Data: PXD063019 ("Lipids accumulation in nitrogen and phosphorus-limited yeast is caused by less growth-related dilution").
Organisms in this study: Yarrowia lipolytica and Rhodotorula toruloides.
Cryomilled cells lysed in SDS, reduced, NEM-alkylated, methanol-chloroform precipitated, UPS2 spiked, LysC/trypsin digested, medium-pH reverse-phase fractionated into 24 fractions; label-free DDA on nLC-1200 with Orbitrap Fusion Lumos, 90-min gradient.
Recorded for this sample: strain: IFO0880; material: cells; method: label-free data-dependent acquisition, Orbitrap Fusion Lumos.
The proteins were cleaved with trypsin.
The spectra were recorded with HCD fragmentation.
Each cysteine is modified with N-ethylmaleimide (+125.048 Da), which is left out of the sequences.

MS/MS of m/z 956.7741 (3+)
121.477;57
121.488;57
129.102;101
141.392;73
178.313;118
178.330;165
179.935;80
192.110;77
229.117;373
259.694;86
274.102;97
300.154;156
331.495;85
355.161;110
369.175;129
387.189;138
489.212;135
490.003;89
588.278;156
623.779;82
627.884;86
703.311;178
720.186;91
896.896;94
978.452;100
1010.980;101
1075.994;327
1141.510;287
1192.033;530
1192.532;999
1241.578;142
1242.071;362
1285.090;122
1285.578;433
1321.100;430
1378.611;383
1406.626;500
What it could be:
  IDASVTMMQVEEKPDVTYQDVGGCK (90%)
Error: -0.8 ppm
Explained intensity: 65%
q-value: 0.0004
Precursor neutral mass: 2867.300 Da
Residues whose order the peaks leave open: I1-D2, M8-V10, E11-K13, P14-Q19, G22-K25
Peak labels: 489.21 y4; 588.28 y5; 703.31 y6; 1406.63 y12; 896.90 y15²⁺; 1075.99 y18²⁺; 1141.51 y19²⁺; 1192.03 y20²⁺; 1241.58 y21²⁺; 1285.09 y22²⁺; 229.12 b2; 300.15 b3; 387.19 b4; 129.10 y1-H2O; 369.18 b4-H2O; 1010.98 b18-NH3²⁺; 274.10 DAS internal; 1192.53 y20²⁺ isotope; 1242.07 y21²⁺ isotope